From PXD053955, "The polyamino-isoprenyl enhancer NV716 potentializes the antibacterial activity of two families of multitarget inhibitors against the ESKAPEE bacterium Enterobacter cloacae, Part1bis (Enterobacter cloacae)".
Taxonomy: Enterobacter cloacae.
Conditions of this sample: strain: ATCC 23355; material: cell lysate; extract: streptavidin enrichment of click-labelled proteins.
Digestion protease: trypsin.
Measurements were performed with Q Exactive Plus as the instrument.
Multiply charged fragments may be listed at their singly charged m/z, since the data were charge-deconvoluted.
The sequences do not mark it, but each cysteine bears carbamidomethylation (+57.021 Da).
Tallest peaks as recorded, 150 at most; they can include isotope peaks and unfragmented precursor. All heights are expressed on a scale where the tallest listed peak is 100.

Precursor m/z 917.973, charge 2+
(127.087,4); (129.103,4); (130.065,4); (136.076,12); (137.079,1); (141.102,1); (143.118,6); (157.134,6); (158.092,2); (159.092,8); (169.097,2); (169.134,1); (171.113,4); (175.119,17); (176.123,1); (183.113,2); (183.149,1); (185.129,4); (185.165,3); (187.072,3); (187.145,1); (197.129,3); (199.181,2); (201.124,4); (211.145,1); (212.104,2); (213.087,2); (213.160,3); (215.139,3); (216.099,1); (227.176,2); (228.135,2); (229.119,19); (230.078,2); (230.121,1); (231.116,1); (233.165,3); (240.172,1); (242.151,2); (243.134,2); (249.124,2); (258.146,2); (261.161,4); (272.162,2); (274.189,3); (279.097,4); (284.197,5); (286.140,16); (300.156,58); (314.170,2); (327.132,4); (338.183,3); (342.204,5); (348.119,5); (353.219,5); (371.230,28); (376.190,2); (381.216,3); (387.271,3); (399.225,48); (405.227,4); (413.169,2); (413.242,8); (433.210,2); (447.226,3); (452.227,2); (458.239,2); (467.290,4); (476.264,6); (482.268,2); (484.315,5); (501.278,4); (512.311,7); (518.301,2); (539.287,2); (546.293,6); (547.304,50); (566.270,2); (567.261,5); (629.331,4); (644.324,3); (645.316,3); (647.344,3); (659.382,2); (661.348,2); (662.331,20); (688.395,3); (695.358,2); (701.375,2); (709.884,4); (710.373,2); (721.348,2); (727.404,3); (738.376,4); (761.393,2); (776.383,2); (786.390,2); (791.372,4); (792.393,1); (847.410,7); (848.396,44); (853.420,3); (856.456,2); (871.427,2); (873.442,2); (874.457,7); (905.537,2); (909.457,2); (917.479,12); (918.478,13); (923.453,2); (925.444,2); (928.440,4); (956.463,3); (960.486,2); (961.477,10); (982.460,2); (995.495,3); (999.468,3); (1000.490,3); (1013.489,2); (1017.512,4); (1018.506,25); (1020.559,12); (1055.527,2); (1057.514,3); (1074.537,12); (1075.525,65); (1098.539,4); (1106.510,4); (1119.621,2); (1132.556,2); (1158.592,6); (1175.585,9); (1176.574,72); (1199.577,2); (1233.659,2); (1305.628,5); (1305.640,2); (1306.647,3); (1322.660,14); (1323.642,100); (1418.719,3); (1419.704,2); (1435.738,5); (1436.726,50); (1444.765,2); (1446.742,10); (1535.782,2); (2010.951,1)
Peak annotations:
143.118 → int. AV-28
158.092 → y1-17
171.113 → int. AV
175.119 → y1
176.123 → y1 M+1
185.165 → int. VI-28
187.072 → int. DA
201.124 → a2
213.160 → int. VI
216.099 → int. TGG
228.135 → int. GGI
229.119 → b2
230.121 → b2 M+1
231.116 → int. MV
233.165 → int. IF-28
249.124 → int. FT
261.161 → int. IF
272.162 → a3
274.189 → y2
284.197 → int. AVI
286.140 → int. DAV
300.156 → b3
371.230 → a4
381.216 → b4-18
399.225 → b4
405.227 → y3
476.264 → y4
484.315 → a5
512.311 → b5
547.304 → y5
659.382 → b6
662.331 → y6
791.372 → y7
848.396 → y8
856.456 → b9-18
909.457 → precursor-17^2
961.477 → y9
1000.490 → y10-18
1018.506 → y10
1057.514 → y11-18
1075.525 → y11
1176.574 → y12
1305.628 → y13-18
1306.647 → y13-18 M+1
1323.642 → y13
1418.719 → y14-18
1419.704 → y14-17
1436.726 → y14
1535.782 → y15
Candidates, best first:
#1 LDAVIFTGGIGEN[+0.9840]AAMVR (prob. 0.99)
Elemental formula: C80H131N21O26S
Matched intensity: 67%
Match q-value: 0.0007
Organism: Enterobacter cloacae
Residues whose order the peaks leave open: L1-D2